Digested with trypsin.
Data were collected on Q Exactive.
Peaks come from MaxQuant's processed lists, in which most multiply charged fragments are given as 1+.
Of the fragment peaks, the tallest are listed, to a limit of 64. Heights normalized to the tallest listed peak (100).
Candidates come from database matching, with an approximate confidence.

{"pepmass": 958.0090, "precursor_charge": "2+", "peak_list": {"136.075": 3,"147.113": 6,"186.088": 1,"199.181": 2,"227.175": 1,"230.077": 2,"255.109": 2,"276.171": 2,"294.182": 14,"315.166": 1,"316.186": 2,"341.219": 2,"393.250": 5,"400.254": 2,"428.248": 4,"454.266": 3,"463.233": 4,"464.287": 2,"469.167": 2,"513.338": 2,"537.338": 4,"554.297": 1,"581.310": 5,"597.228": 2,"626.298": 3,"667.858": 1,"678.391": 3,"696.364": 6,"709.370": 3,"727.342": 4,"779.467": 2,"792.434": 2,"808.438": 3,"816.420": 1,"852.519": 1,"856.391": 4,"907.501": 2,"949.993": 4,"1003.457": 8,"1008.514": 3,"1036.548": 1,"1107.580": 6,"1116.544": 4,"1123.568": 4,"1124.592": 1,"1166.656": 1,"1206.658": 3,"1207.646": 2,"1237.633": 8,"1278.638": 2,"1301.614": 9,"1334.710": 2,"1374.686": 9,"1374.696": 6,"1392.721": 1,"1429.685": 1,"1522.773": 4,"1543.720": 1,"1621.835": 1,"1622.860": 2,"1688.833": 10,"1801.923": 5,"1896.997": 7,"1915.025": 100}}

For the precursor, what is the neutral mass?
1914.003 Da; that is (m/z − 1.00728) times 2.

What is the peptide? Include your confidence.
  ILGSGIHNSEVVQGMVFK, probability 99%

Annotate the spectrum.
294.182 → y2
1688.833 → y16
1374.686 → y12
1237.633 → y11
1107.580 → b11
1374.696 → b14-NH3
147.113 → y1
696.364 → b14++
1801.923 → y17
393.250 → y3
581.310 → y5
1123.568 → y10
1522.773 → b15
428.248 → b5
808.438 → y7
1206.658 → b12
1008.514 → b10
678.391 → b7
709.370 → y6
199.181 → a2
792.434 → b8
907.501 → y8
1334.710 → b13
400.254 → a5
276.171 → y2-H2O
1621.835 → b16
227.175 → b2
1036.548 → y9
315.166 → internal-LGSG
667.858 → b13++
554.297 → b11++
816.420 → y15++

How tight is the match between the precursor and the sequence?
A theoretical m/z of 958.0089 puts the error at +0.1 ppm.

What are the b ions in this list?
b2, b5, b7, b8, b10, b11, b12, b13, b14, b15 and b16.

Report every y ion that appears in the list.
y1, y2, y3, y5, y6, y7, y8, y9, y10, y11, y12, y15, y16 and y17.